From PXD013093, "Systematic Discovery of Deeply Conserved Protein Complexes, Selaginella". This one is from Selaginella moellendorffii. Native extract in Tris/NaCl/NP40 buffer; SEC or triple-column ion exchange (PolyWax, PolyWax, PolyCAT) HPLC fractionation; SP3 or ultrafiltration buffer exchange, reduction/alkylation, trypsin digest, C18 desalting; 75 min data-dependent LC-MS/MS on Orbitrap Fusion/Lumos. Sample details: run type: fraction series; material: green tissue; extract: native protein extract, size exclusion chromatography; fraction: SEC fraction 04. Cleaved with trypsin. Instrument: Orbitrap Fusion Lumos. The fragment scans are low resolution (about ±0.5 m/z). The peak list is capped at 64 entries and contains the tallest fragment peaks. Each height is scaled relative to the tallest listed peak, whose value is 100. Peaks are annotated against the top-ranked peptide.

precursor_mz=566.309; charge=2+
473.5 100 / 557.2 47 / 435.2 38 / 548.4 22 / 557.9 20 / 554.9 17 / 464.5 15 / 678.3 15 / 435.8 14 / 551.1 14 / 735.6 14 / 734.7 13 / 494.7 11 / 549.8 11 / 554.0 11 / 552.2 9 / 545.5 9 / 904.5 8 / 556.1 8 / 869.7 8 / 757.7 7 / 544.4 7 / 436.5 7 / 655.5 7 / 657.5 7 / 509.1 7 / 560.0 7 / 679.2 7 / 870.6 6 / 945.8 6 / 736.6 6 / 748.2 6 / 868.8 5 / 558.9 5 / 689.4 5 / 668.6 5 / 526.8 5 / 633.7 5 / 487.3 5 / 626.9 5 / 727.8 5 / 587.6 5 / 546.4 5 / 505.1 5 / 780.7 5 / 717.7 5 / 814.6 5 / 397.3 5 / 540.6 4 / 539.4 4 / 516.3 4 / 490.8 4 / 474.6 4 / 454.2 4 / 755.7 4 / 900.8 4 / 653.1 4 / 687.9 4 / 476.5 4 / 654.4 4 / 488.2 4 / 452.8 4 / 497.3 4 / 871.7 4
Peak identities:
* 397.3 = b4
* 454.2 = b5
* 464.5 = y9-H2O^2+ or y4
* 473.5 = y9^2+
* 557.2 = precursor-H2O^2+
* 678.3 = y6
* 679.2 = y6 iso1
* 735.6 = y7
* 736.6 = y7 iso1
Shortlist: {"DAPIGTLLM[Oxidation]GK": "fairly high"}
Explained intensity: 34%
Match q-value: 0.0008
Measured neutral mass: 1130.603 Da
Stretches of unproven order: D1-A2, P3-I4, T6-K11